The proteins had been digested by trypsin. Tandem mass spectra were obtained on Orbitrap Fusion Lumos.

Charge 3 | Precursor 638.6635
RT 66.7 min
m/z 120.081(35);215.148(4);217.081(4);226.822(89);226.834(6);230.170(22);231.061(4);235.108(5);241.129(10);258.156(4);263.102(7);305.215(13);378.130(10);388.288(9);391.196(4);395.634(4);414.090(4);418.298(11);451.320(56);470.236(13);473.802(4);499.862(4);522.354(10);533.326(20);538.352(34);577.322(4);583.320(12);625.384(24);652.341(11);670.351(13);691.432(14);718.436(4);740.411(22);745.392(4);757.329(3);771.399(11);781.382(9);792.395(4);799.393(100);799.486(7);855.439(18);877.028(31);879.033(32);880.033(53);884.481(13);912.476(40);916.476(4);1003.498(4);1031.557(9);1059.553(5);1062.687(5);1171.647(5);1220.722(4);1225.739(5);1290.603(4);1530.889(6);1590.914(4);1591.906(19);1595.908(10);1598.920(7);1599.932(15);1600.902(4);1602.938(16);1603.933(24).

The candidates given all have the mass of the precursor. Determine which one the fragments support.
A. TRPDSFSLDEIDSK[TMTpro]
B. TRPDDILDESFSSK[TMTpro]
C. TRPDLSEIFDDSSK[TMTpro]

Answer: C
Matching b and y ions: 4 for A, 5 for B and 12 for C.

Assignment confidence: confident, 99%
Fragment annotation: 120.081 imm. F, 217.081 internal-SE, 231.061 internal-DD, 235.108 internal-FD-CO, 241.129 b2-NH3, 258.156 b2, 263.102 internal-FD, 305.215 whole tag, 378.130 internal-FDD, 391.196 b7-H2O++, 451.320 y1, 470.236 b4, 538.352 y2, 583.320 b5, 625.384 y3, 652.341 b6-H2O, 670.351 b6, 740.411 y4, 771.399 a7, 781.382 b7-H2O, 799.393 b7, 855.439 y5, 884.481 a8, 912.476 b8, 1031.557 a9, 1059.553 b9